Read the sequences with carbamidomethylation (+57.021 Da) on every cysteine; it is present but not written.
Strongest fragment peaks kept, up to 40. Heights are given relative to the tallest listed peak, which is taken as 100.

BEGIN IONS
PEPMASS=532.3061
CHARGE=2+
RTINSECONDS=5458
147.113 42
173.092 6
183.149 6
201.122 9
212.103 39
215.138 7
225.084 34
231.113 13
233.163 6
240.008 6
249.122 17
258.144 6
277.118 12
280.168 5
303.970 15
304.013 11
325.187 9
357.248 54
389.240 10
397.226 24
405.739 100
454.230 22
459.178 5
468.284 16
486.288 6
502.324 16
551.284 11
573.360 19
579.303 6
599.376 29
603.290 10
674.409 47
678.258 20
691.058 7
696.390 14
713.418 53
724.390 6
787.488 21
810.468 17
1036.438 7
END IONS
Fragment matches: y1 at 147.113; y3 at 389.240; y4 at 502.324; y5 at 573.360; y6 at 674.409; y7 at 787.488; b2 at 277.118; y2-H2O at 258.144; a2 at 249.122
Match: EFLTALLEK [secure]
Molecular formula: C50H82N10O15
Mass error: +1.4 ppm
Bond coverage: 6 of 8
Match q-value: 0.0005
Protein: DnaJ heat shock protein family (Hsp40) member C13 (DNAJC13, A0AAA9SZH0)
Precursor neutral mass: 1062.598 Da

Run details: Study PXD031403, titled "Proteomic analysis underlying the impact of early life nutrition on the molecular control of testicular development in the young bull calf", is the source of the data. The biological source of the sample is Bos taurus. Experimental condition: material: testes parenchyma. The proteins underwent trypsin digestion. The measurements used Q Exactive as the mass spectrometer and HCD for fragmentation.